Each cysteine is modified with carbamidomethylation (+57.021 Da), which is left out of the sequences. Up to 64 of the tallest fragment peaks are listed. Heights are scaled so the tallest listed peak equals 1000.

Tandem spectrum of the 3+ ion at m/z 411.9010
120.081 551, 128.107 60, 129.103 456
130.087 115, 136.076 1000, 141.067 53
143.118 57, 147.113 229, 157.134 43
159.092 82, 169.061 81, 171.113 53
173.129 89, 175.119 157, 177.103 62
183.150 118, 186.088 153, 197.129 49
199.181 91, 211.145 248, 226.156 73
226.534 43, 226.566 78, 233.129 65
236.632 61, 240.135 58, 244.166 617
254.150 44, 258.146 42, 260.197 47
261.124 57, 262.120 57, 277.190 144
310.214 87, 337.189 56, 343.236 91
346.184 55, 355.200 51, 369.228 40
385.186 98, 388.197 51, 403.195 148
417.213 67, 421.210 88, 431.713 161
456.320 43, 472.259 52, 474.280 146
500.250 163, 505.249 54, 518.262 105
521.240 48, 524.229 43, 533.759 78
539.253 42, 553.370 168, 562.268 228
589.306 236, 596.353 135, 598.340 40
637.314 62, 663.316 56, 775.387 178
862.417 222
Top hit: EKYPYPLVPK
Probability correct: 0.99
Modifications: none; Precursor mass error: +0.5 ppm; Intensity explained: 45%; Protein's organism: Fervidobacterium pennivorans; Residues the ladder does not order: E1-K2
Peaks accounted for:
mz,ion
129.10,y1-H2O
130.09,y1-NH3
136.08,Y immonium
147.11,y1
226.16,y2-H2O
240.14,b2-H2O
244.17,y2
258.15,b2
277.19,y5²⁺
310.21,int. PLV
343.24,y3
403.20,b3-H2O
421.21,b3
456.32,y4
500.25,b4-H2O
518.26,b4
521.24,int. YPYP
553.37,y5
663.32,b5-H2O
Probably co-isolated: LGGFSWDKNGR, charge 3, m/z 412.88; its peaks: b2 171.11, y1 175.12, y3 346.18, y4 474.28, y5 589.31, y6 775.39, y7 862.42

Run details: The sample was taken from Fervidobacterium pennivorans DSM 9078. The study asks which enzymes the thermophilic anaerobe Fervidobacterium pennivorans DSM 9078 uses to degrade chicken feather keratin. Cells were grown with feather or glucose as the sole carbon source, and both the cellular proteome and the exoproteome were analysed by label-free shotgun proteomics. Sample details: strain: DSM 9078; genome: CP003260. Cleavage enzyme: trypsin. The measurements were made on Orbitrap Exploris 480.